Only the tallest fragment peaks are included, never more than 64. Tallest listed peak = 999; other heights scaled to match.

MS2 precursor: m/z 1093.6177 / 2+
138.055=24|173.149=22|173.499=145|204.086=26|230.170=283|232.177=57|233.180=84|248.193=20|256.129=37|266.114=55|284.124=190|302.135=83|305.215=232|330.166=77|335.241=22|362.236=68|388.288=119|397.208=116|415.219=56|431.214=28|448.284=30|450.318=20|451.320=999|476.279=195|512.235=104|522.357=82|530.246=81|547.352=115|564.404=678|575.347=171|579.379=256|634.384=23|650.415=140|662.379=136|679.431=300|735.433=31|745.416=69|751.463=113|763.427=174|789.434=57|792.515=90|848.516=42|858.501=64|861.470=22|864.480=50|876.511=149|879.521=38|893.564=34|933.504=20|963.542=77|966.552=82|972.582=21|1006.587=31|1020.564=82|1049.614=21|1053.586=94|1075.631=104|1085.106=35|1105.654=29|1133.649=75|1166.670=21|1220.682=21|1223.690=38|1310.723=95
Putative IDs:
* [TMTpro]-GNVSTISGLSSQTAGAK[TMTpro] (secure)
Elemental formula: C80[13C]14H162N22[15N]4O32 | Monoisotopic mass: 2185.2200 Da | Precursor mass error: +0.4 ppm | Bond coverage: 16 of 16 | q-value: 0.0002 | Protein: Neurobeachin (Nbea, A0A8I6AP41) | Protein's organism: Rattus norvegicus | Order not shown by the fragments: none
Annotation:
whole tag: 305.215
b1+: 362.236
a2+: 448.284
y1+: 451.320
b2+: 476.279
y2+: 522.357
a3+: 547.352
b3+: 575.347
y3+: 579.379
a4+: 634.384
y4+: 650.415
b4+: 662.379
a5+: 735.433
b5-H2O+: 745.416
y5+: 751.463
b5+: 763.427
a6+: 848.516
b6-H2O+: 858.501
b6+: 876.511
y6+: 879.521
b7+: 963.542
y7+: 966.552
b8+: 1020.564
y8+: 1053.586
parent-NH3++: 1085.106
a9+: 1105.654
b9+: 1133.649
y9+: 1166.670
b10+: 1220.682
y10+: 1223.690
y11+: 1310.723

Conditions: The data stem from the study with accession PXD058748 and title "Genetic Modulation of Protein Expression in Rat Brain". The specimen is from Rattus norvegicus. Recorded for this sample: material: whole brain. Enzyme used for proteolysis: trypsin. Fragment spectra were generated by HCD and measured on Orbitrap Fusion.